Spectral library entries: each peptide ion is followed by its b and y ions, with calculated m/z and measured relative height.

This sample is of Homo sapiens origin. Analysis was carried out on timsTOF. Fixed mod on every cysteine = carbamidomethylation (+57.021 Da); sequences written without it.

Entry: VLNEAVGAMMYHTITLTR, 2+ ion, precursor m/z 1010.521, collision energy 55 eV
    [527.282, 100] b5
    [626.351, 98] b6
    [456.245, 75] b4
    [490.298, 75] y4
    [841.489, 64] y7
    [885.450, 50] b9
    [603.382, 48] y5
    [1004.552, 46] y8
    [327.203, 39] b3
    [704.430, 29] y6
    [1266.633, 24] y10
    [1135.593, 24] y9
    [754.409, 22] b8
    [1337.670, 22] y11
    [1394.692, 5] y12

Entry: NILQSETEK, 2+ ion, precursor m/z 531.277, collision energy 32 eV
    [593.278, 100] y5
    [721.336, 94] y6
    [506.246, 55] y4
    [786.399, 54] b7
    [341.218, 46] b3
    [377.203, 24] y3
    [947.504, 11] y8
    [834.420, 8] y7

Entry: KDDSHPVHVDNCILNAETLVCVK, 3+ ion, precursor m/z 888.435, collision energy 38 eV
    [622.786, 100] b11²⁺
    [406.212, 96] y3
    [779.368, 69] b7
    [908.426, 67] b16²⁺
    [1033.535, 64] y9
    [458.717, 63] b8²⁺
    [1210.589, 57] y21²⁺
    [505.280, 56] y4
    [702.802, 54] b12²⁺
    [815.886, 52] b14²⁺
    [1023.471, 51] b18²⁺
    [618.364, 48] y5
    [874.440, 47] y15²⁺
    [565.765, 45] b10²⁺
    [919.492, 41] y8
    [1146.619, 36] y10
    [1080.013, 35] b19²⁺
    [759.344, 34] b13²⁺
    [767.392, 33] y13²⁺
    [848.455, 31] y7
    [719.412, 26] y6
    [1129.547, 24] b20²⁺

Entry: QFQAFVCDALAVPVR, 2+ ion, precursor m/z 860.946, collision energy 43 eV
    [371.240, 100] y3
    [1099.593, 65] y10
    [541.346, 63] y5
    [654.430, 60] y6
    [475.230, 53] b4
    [725.467, 51] y7
    [1000.524, 50] y9
    [1246.661, 36] y11
    [840.494, 35] y8

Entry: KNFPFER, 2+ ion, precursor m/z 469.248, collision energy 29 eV
    [548.283, 100] y4
    [809.394, 65] y6
    [243.145, 34] b2
    [695.351, 26] y5
    [763.377, 25] b6
    [451.230, 20] y3
    [390.214, 12] b3

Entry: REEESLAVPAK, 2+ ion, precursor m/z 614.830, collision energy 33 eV
    [815.389, 100] b7
    [914.458, 94] b8
    [315.203, 73] y3
    [414.271, 60] y4
    [631.268, 49] b5
    [744.352, 49] b6
    [1082.548, 44] b10

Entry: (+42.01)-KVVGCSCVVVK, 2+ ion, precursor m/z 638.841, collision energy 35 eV
    [908.433, 100] y8
    [586.302, 70] b5
    [851.411, 58] y7
    [691.381, 56] y6
    [1007.501, 53] y9
    [1106.570, 48] y10
    [345.250, 46] y3
    [1031.501, 19] b9

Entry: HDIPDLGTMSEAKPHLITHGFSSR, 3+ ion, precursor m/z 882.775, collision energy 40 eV
    [815.388, 100] b15²⁺
    [978.491, 98] y18²⁺
    [577.807, 80] y10²⁺
    [366.177, 78] b3
    [1141.073, 75] y21²⁺
    [553.273, 73] y5
    [690.381, 66] y12²⁺
    [626.333, 63] y11²⁺
    [746.859, 59] b14²⁺
    [1251.659, 55] y11
    [253.093, 53] b2
    [690.332, 52] y6
    [978.996, 50] b18²⁺
    [1035.033, 47] y19²⁺
    [1255.129, 45] y23²⁺
    [791.379, 30] y7
    [691.341, 26] b6
    [849.410, 23] b8
    [1196.525, 11] b11

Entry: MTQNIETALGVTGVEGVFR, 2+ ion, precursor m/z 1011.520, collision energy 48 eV
    [763.410, 100] y7
    [864.457, 66] y8
    [588.281, 65] b5
    [963.526, 65] y9
    [1204.668, 48] y12
    [717.324, 45] b6
    [1133.631, 45] y11
    [607.320, 42] y5
    [1305.716, 40] y13
    [818.371, 16] b7
    [361.154, 14] b3
    [1020.547, 7] y10